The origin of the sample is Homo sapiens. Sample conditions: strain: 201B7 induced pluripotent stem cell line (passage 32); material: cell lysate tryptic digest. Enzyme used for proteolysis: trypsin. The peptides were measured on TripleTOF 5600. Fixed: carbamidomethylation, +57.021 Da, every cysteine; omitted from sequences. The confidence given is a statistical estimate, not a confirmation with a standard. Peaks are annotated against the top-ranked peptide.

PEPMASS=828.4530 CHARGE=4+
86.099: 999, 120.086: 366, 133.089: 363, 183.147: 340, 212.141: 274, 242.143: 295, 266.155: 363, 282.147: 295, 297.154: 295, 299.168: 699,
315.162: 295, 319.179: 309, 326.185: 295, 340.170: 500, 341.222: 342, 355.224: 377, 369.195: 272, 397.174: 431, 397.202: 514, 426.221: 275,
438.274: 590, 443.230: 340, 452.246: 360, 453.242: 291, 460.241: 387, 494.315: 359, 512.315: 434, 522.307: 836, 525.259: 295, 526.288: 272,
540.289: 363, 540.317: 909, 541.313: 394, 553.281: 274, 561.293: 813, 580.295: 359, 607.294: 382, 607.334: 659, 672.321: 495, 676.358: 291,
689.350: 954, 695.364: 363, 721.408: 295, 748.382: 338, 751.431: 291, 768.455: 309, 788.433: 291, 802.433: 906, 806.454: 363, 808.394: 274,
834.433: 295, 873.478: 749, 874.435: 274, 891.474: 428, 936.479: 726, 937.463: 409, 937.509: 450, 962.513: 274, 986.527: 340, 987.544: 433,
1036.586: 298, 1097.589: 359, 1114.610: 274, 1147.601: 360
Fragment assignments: y5+ = 561.293; y6+ = 689.350; y7+ = 802.433; y8+ = 873.478; y10+ = 1114.610; b3+ = 299.168; b10+ = 936.479; y3-NH3+ = 315.162; y6-NH3+ = 672.321; y10-NH3+ = 1097.589; b5-NH3+ = 452.246
First choice: QGLLGAPPAMPLLNGPALSTALLQLALQTQGQK - highly likely, 90%
Modifications: none; Formula: C148H252N40O43S; Calculated mass: 3309.8483 Da; Error: -19.7 ppm; Matched intensity: 25%; Cleavages seen: 7 of 32; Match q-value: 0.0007; Protein match: Ribonucleoprotein PTB-binding 1 (RAVER1, Q8IY67); Location: 359-391; Order not shown by the fragments: Q1-L3, L4-M10, P11-L23, Q24-L25, T29-K33